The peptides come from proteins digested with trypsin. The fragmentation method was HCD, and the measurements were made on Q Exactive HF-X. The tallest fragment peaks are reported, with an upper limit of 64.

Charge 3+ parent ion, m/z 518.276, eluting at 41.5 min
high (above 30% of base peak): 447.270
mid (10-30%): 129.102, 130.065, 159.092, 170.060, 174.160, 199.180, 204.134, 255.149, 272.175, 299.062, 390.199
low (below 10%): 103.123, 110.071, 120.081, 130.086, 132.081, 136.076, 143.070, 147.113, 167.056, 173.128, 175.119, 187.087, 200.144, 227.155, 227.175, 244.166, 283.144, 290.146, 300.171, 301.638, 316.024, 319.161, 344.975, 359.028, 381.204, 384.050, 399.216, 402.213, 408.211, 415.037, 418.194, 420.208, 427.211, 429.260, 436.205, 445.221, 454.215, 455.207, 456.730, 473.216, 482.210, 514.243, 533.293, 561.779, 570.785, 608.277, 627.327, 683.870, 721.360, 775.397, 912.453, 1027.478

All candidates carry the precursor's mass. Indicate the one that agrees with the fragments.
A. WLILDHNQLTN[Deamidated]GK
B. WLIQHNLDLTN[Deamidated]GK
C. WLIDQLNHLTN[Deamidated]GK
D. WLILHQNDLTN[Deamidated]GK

Candidate A.

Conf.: very high, 99%
Matched peaks: {"110.071": "imm(H)", "129.102": "y1-H2O", "130.086": "y1-NH3", "147.113": "y1", "159.092": "imm(W)", "204.134": "y2", "272.175": "a2", "300.171": "b2", "319.161": "y3", "420.208": "y4", "456.730": "y8^2", "514.243": "y9^2", "533.293": "y5", "561.779": "y10-H2O^2", "570.785": "y10^2", "627.327": "y11^2", "683.870": "y12^2", "775.397": "y7", "912.453": "y8", "1027.478": "y9"}